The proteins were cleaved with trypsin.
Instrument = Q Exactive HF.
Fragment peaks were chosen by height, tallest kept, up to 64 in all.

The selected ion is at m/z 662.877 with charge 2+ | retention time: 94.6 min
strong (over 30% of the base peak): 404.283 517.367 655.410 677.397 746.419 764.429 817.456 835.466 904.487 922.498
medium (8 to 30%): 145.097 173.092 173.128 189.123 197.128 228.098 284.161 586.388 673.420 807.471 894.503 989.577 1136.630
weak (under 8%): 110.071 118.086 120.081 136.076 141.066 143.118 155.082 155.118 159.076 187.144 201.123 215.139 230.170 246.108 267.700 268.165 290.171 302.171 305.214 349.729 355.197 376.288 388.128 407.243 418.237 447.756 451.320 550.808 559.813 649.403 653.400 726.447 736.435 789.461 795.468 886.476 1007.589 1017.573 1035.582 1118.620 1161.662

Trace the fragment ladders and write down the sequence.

Precursor at m/z 662.877 and 2+, hence neutral mass 1323.739 Da.

y ions read from the C-terminal end; the starting point is water plus a proton (19.018):
y1 118.086: +99.068 = V
y2 189.123: +71.037 = A
y3 290.171: +101.048 = T
From the end of the y ladder to the whole peptide (MH+): 1034.58 = an unresolved gap

b ions in order from the N-terminus, measured from a proton (1.007):
b1 404.283: +403.276 = V with the terminal +304.21
b2 517.367: +113.084 = L/I
b3 677.397: +160.030 = C(+57.02)
b4 764.429: +87.032 = S
b5 835.466: +71.037 = A
b6 922.498: +87.032 = S
b7 1035.582: +113.084 = L/I
b8 1136.630: +101.048 = T
Beyond the last b ion, up to the whole peptide (MH+, less water): 170.11 = perhaps A + V, or G + L/I (order unknown)

matched_peptide = (tmtpro)-VLC(cam)SASLTAV; calculated_mass = 1323.739 Da. The steps do not tell L from I, so the letters chosen there are not shown by the ladders.

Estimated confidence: 99%
Identified fragments: y1 118.086, y2 189.123, y3 290.171, b1 404.283, b2 517.367, b3 677.397, b4 764.429, b5 835.466, b6 922.498, b7 1035.582, b8 1136.630, b4-H2O 746.419, b5-H2O 817.456, b6-H2O 904.487, b7-H2O 1017.573, b8-H2O 1118.620, a1 376.288, a3 649.403, a4 736.435, a5 807.471, a6 894.503, a7 1007.589, int. SA-H2O 141.066, int. TA-CO 145.097, int. TA-H2O 155.082, int. SA 159.076, int. TA 173.092, int. SL-CO 173.128, int. LT-CO 187.144, int. LT-H2O 197.128, int. SL 201.123, int. LT 215.139, int. SAS-H2O 228.098, int. SAS 246.108, int. SLT-H2O 284.161, int. SLT 302.171, cleaved tag 305.214